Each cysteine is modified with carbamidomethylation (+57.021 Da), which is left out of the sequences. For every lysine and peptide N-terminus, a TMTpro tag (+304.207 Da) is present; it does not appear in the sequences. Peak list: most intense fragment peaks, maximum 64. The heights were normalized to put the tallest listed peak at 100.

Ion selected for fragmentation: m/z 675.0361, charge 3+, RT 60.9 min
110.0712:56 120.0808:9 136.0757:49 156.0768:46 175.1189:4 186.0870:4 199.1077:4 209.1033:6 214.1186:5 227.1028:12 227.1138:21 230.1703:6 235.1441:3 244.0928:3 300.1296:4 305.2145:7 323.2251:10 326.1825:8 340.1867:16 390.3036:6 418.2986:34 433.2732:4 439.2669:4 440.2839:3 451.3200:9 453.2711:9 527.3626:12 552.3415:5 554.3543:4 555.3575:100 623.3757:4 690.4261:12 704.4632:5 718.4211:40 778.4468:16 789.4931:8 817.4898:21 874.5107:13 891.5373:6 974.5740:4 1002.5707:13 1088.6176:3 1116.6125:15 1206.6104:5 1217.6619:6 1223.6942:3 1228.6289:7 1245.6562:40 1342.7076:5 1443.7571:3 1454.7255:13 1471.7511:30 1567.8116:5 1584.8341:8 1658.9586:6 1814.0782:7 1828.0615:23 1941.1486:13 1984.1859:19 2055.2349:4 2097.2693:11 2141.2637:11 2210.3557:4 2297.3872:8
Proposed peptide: IHYVGQNEPELLVAH
Estimated confidence: secure, 99%
Monoisotopic mass: 2022.0859 Da; Explained intensity: 79%; Bond coverage: 14 of 14; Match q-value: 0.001; Source protein: Heme oxygenase 2 (Hmox2, P23711); Location: 137-151; Protein's organism: Rattus norvegicus
Ion assignments: 110.0712 (imm H), 136.0757 (imm Y), 156.0768 (y1), 186.0870 (int(GQ)), 199.1077 (int(EP-CO)), 209.1033 (y2-H2O), 227.1028 (int(EP)), 227.1138 (y2), 244.0928 (int(NE)), 300.1296 (int(GQN)), 305.2145 (cleaved tag), 326.1825 (y3), 340.1867 (int(PEL)), 390.3036 (a1), 418.2986 (b1), 439.2669 (y4), 453.2711 (int(PELL)), 527.3626 (a2), 552.3415 (int(PELLV)), 555.3575 (b2), 623.3757 (int(PELLVA)), 690.4261 (a3), 718.4211 (b3), 778.4468 (y7), 789.4931 (a4), 817.4898 (b4), 874.5107 (b5), 974.5740 (a6), 1002.5707 (b6), 1088.6176 (a7), 1116.6125 (b7), 1206.6104 (y11), 1217.6619 (a8), 1228.6289 (b8-NH3), 1245.6562 (b8), 1342.7076 (b9), 1443.7571 (a10), 1454.7255 (b10-NH3), 1471.7511 (b10), 1567.8116 (b11-NH3), 1584.8341 (b11)

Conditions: The sample analysed here came from Rattus norvegicus. Protein cleavage by trypsin. Which instrument? Q Exactive HF.